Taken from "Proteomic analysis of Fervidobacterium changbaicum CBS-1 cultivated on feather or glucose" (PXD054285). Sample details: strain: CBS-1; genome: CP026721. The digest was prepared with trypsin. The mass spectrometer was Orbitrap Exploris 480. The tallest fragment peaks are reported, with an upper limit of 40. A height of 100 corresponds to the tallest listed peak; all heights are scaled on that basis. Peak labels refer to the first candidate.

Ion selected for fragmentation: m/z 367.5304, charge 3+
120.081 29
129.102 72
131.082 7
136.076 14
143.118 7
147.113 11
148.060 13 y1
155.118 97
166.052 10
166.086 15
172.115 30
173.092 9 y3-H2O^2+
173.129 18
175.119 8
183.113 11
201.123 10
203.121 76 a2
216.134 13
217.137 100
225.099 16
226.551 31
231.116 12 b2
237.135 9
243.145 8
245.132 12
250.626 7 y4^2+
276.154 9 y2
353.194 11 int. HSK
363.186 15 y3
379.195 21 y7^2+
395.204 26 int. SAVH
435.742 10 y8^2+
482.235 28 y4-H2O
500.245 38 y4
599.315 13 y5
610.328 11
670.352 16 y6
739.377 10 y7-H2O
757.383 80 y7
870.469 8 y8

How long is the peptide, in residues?
10 residues.

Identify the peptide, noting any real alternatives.
VMISAVHSKE
Match confidence: 99%
Alternatives: n/a

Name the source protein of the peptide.
8-amino-7-ketopelargonate synthase (CBS1_05690, A0ABX5QS44), residues 367 to 376.

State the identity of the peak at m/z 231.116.
Ion: b2. m/z: 231.116. Corresponds to the first 2 residues (VM), charge 1+.

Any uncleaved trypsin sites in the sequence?
Yes; the enzyme missed 1, after K9.